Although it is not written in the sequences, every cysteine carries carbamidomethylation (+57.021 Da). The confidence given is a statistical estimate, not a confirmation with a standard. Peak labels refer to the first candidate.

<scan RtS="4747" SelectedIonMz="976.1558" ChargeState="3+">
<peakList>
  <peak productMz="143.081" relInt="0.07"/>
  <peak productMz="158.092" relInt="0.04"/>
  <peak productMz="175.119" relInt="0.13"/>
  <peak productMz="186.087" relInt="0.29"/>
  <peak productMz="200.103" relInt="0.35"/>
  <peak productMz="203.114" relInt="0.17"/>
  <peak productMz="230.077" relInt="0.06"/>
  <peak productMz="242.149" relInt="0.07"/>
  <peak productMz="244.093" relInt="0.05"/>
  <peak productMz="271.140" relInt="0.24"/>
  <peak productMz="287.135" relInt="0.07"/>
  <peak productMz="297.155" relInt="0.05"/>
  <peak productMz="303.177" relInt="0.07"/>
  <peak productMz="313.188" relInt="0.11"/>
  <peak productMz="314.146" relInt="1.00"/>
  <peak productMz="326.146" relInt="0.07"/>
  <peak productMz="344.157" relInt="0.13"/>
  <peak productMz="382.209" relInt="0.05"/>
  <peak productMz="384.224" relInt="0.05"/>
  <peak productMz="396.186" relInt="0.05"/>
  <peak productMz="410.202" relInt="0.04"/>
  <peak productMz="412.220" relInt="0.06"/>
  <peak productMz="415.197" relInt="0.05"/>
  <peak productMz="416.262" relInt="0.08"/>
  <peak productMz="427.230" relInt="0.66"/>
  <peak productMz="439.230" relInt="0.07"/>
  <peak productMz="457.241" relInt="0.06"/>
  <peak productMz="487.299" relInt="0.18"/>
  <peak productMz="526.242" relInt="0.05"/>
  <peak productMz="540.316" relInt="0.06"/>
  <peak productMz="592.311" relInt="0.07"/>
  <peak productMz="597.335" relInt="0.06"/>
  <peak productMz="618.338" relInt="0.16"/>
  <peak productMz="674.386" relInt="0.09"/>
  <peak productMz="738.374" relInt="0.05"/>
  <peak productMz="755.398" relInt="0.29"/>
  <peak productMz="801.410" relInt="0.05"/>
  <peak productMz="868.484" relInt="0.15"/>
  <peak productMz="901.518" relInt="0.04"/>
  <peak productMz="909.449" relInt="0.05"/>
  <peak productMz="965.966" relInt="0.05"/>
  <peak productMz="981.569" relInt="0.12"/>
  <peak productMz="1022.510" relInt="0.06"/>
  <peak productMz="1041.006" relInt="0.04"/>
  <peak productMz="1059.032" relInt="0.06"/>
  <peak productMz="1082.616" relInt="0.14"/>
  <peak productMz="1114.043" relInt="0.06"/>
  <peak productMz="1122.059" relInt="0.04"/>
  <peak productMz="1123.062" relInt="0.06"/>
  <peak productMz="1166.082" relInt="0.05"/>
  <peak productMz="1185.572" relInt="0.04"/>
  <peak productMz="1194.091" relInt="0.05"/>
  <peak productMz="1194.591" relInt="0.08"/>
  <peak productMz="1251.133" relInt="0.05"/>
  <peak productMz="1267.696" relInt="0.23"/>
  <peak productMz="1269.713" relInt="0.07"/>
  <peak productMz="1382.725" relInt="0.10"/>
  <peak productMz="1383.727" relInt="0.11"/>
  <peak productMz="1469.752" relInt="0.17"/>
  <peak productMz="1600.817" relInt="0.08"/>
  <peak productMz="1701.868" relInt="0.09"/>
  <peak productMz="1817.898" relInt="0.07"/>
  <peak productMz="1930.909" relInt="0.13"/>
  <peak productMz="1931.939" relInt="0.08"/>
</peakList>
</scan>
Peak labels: int. AA 143.081 | a2 158.092 | y1 175.119 | b2 186.087 | int. AQ 200.103 | int. ND 230.077 | int. QL 242.149 | int. GQT 287.135 | y2 303.177 | int. AQL 313.188 | b3 314.146 | b4-NH3 410.202 | y3 416.262 | b4 427.230 | y4 487.299 | b5 540.316 | b6 597.335 | y5 618.338 | y6-NH3 738.374 | y6 755.398 | y7 868.484 | y17(2+) 965.966 | y8 981.569 | y18(2+) 1022.510 | y9 1082.616 | y21(2+) 1122.059 | y23-NH3(2+) 1185.572 | y23(2+) 1194.091 | y23(2+) 13C 1194.591 | y11 1267.696 | y12 1382.725 | y12 13C 1383.727 | y13 1469.752 | y14 1600.817 | y17 1930.909
Matches:
- [+43.0058]-AAQLLGSGAAINDTMSDGQTLLHMAIQR, 99%
Modified residues: carbamylation on the N-terminus; Elemental formula: C121H204N38O42S2; Intensity explained: 72%; Backbone bonds with an ion: 21 of 27; Species: Homo sapiens; Measured neutral mass: 2925.446 Da; Order not shown by the fragments: A1-A2, G8-A10, N12-T14, G18-Q19

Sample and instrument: The biological source of the sample is Homo sapiens. Sample details: clinical group: histologically normal; time: adult; material: monocytes; extract: basic reversed-phase peptide fractionation; method: basic reversed-phase fractionation, LTQ Orbitrap Elite; fraction: 02. Fragmentation mode: HCD.